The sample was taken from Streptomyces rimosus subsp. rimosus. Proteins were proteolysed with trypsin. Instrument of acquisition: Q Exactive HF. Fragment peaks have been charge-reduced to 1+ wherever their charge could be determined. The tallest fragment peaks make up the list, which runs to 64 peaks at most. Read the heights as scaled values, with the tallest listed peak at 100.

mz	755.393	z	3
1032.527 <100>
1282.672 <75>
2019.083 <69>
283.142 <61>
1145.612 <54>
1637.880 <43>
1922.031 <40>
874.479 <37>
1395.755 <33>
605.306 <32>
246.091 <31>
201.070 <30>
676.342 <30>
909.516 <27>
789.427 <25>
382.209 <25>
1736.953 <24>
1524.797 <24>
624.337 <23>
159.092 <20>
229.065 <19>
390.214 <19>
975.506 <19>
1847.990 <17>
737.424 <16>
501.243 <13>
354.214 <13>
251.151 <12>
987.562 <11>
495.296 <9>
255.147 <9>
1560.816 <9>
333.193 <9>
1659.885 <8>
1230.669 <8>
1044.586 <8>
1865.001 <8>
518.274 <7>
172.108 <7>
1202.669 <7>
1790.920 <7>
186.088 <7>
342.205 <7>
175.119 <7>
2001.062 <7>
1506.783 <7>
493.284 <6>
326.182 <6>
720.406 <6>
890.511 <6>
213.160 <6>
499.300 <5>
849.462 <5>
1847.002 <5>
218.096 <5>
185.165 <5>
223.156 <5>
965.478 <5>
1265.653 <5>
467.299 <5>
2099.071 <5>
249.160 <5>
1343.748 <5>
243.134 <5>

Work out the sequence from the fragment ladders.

Charge 3+ and m/z 755.393 put the neutral mass of the precursor at 2263.157 Da.

y ladder as read from the C-terminus, with water plus a proton (19.018) as the base:
y2 333.193: +314.175 = tentatively K + W, order unknown
y3 390.214: +57.021 = G
y4 518.274: +128.060 = Q
y5 605.306: +87.032 = S
y6 676.342: +71.036 = A
y7 789.427: +113.085 = L/I
y8 975.506: +186.079 = W
y9 1032.527: +57.021 = G
y10 1145.612: +113.085 = L/I
y11 1282.672: +137.060 = H
y12 1395.755: +113.083 = L/I
y13 1524.797: +129.042 = E
y14 1637.880: +113.083 = L/I
y15 1736.953: +99.073 = V
y16 1865.001: +128.048 = Q
y17 1922.031: +57.030 = G
y18 2019.083: +97.052 = P
Between the last y ion and the whole peptide (MH+): 245.08 = tentatively M + N, order unknown

Series: b; read from: N-terminus; start: a proton (1.007):
b2 246.091: +245.084 = tentatively M + N, order unknown
b ion 1659.885: +1413.794 = a gap, not read here

The steps fix [gap 245.084]PGQVLELHLGWLASQG[gap 314.175], where a mass stands for residues that they leave open. Leu and Ile weigh the same, so both are written L.

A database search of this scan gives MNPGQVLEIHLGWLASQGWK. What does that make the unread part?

- MN: calculated 245.083, observed 245.084
- WK: calculated 314.174, observed 314.175
The peptide's calculated mass is 2263.157 Da.

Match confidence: almost certain, 99%
Peak assignments: [(159.09, "immonium W"), (185.17, "VL-CO internal"), (186.09, "GQ internal"), (213.16, "VL internal"), (218.10, "a2"), (223.16, "IH-CO internal"), (229.07, "b2-NH3"), (243.13, "LE internal"), (246.09, "b2"), (251.15, "IH internal"), (283.14, "PGQ internal"), (333.19, "y2"), (342.21, "VLE internal"), (382.21, "PGQV internal"), (390.21, "y3"), (495.30, "PGQVL internal"), (501.24, "y4-NH3"), (518.27, "y4"), (605.31, "y5"), (624.34, "PGQVLE internal"), (676.34, "y6"), (789.43, "y7"), (965.48, "b9-NH3"), (975.51, "y8"), (1032.53, "y9"), (1145.61, "y10"), (1265.65, "y11-NH3"), (1282.67, "y11"), (1395.76, "y12"), (1506.78, "y13-H2O"), (1524.80, "y13"), (1637.88, "y14"), (1659.89, "b15"), (1736.95, "y15"), (1847.00, "y16-H2O"), (1847.99, "y16-NH3"), (1865.00, "y16"), (1922.03, "y17"), (2001.06, "y18-H2O"), (2019.08, "y18")]